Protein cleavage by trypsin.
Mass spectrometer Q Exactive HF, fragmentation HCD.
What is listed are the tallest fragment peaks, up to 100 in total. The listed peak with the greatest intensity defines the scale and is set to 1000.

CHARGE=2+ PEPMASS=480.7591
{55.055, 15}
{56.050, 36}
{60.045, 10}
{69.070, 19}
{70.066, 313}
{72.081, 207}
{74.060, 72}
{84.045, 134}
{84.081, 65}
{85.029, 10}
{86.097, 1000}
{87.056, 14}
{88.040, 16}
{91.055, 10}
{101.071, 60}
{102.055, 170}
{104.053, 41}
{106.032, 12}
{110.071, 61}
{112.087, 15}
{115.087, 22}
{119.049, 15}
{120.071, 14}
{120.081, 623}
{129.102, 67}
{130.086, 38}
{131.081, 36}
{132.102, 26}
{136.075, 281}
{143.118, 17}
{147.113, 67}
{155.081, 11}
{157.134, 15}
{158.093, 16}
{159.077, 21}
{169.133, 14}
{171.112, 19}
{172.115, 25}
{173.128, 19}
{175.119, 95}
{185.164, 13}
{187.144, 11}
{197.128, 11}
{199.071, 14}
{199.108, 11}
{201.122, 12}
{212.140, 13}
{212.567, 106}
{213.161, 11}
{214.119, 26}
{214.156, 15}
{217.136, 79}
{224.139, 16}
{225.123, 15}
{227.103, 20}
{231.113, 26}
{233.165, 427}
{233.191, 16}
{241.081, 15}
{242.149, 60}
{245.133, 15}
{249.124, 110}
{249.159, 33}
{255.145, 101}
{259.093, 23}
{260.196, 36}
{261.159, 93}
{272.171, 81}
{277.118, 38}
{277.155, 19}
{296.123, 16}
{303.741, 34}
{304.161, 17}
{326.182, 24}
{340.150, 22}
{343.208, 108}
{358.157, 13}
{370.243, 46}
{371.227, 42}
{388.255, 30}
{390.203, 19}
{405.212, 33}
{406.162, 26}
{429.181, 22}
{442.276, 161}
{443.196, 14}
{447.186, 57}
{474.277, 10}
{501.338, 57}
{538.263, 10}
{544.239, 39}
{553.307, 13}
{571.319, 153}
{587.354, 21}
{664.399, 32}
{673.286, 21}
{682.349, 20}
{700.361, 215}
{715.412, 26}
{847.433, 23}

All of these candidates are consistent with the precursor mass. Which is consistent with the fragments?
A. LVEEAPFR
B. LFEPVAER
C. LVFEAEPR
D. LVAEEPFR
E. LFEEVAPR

The peptide is LFEEVAPR (E). Matched b and y ions by option: 3 for A, 7 for B, 4 for C, 3 for D and 9 for E.

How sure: 0.99
Ion assignments: 86.097 is imm. L/I | 120.081 is imm. F | 233.165 is a2 | 70.066 is imm. P | 700.361 is y6 | 72.081 is imm. V | 102.055 is imm. E | 442.276 is y4 | 571.319 is y5 | 84.045 is imm. E-H2O | 249.124 is internal-FE-CO | 343.208 is y3 | 255.145 is y2-NH3 | 175.119 is y1 | 261.159 is b2 | 272.171 is y2 | 277.118 is internal-FE | 406.162 is internal-FEE | 326.182 is y3-NH3 | 259.093 is internal-EE | 847.433 is y7 | 682.349 is y6-H2O | 171.112 is internal-VA | 277.155 is y5-H2O^2+ | 390.203 is b3 | 143.118 is internal-VA-CO | 158.093 is y1-NH3 | 241.081 is internal-EE-H2O | 112.087 is imm. R-NH3 | 553.307 is y5-H2O